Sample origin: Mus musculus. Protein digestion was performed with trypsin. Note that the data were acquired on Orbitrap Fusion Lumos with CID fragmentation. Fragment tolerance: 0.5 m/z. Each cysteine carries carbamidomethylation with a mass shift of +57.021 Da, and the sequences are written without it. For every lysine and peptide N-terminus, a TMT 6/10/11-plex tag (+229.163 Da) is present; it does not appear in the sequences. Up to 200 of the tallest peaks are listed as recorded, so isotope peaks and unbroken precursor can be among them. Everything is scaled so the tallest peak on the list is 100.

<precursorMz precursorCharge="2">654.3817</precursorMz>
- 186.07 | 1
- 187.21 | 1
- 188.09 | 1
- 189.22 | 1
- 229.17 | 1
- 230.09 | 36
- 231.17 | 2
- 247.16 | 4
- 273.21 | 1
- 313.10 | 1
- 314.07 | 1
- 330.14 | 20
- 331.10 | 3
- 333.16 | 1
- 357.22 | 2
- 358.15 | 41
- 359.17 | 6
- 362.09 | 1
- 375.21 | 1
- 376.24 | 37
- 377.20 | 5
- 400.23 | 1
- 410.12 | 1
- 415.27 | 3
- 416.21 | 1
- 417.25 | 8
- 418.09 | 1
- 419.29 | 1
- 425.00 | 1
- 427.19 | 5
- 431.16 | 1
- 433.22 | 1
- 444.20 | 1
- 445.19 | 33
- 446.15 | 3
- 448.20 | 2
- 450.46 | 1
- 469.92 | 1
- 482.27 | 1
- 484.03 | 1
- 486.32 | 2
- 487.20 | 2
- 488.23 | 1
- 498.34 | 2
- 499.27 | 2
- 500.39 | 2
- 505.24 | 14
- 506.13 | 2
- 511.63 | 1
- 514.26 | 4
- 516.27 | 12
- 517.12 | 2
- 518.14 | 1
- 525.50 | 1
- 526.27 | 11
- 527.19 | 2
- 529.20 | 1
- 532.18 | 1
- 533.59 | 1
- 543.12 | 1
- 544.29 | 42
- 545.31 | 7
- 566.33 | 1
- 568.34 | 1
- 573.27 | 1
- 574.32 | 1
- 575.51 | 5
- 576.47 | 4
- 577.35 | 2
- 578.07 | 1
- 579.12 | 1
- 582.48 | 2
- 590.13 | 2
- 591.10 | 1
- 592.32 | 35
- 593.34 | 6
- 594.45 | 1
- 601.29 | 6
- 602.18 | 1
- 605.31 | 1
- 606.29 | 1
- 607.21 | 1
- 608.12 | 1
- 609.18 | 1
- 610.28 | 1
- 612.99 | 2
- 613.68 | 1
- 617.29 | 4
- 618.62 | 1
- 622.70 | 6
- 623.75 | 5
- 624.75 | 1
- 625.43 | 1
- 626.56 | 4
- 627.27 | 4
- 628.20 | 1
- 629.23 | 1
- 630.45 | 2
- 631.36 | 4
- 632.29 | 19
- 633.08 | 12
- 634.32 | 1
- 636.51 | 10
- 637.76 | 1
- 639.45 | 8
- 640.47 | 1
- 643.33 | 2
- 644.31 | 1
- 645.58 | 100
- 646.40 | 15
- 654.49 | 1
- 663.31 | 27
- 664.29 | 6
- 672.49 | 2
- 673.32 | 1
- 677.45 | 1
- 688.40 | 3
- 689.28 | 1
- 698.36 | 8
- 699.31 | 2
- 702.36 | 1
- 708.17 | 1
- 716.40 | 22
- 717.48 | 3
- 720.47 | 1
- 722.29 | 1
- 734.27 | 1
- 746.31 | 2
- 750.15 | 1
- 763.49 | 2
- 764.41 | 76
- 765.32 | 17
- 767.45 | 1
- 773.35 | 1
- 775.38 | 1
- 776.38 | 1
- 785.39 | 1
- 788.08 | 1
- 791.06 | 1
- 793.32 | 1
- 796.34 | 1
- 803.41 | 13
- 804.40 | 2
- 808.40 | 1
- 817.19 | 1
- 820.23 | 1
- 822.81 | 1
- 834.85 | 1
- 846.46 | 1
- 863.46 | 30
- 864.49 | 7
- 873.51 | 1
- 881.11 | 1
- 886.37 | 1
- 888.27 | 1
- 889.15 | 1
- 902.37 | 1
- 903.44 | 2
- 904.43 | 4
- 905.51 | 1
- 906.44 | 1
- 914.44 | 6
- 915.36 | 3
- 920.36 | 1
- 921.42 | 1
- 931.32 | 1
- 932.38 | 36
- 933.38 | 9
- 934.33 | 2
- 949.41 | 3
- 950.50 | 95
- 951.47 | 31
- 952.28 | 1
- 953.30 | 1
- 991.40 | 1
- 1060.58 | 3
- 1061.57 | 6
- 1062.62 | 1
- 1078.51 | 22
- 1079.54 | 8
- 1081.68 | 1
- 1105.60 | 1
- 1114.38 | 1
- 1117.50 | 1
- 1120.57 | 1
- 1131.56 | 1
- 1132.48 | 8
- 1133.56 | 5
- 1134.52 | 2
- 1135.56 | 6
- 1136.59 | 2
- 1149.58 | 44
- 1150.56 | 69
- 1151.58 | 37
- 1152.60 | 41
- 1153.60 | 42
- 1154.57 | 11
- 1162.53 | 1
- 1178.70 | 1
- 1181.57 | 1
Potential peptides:
* QSVTASEK [0.99]
Modifications: only the fixed ones
Elemental formula: C50[13C]8H100N12[15N]2O19
Theoretical neutral mass: 1306.7498 Da
Precursor error: -0.7 ppm
Explained intensity: 57%
Cleavages seen: 7 of 7
Protein's organism: Mus musculus
Measured neutral mass: 1306.749 Da
What each peak is:
* 330.14 = a1+
* 358.15 = b1+
* 376.24 = y1+
* 377.20 = y1+ iso1
* 417.25 = a2+
* 427.19 = b2-H2O+
* 445.19 = b2+
* 446.15 = b2+ iso1
* 505.24 = y2+
* 506.13 = y2+ iso1
* 516.27 = a3+
* 526.27 = b3-H2O+
* 544.29 = b3+
* 545.31 = b3+ iso1
* 592.32 = y3+
* 593.34 = y3+ iso1
* 627.27 = b4-H2O+
* 628.20 = b4-H2O+ iso1
* 645.58 = precursor-H2O++
* 663.31 = y4+
* 664.29 = y4+ iso1
* 688.40 = a5+
* 698.36 = b5-H2O+
* 716.40 = b5+
* 717.48 = b5+ iso1
* 746.31 = y5-H2O+
* 764.41 = y5+
* 765.32 = y5+ iso1
* 803.41 = b6+
* 804.40 = b6+ iso1
* 863.46 = y6+
* 864.49 = y6+ iso1
* 904.43 = a7+
* 914.44 = b7-H2O+
* 932.38 = b7+
* 933.38 = b7+ iso1
* 950.50 = y7+
* 951.47 = y7+ iso1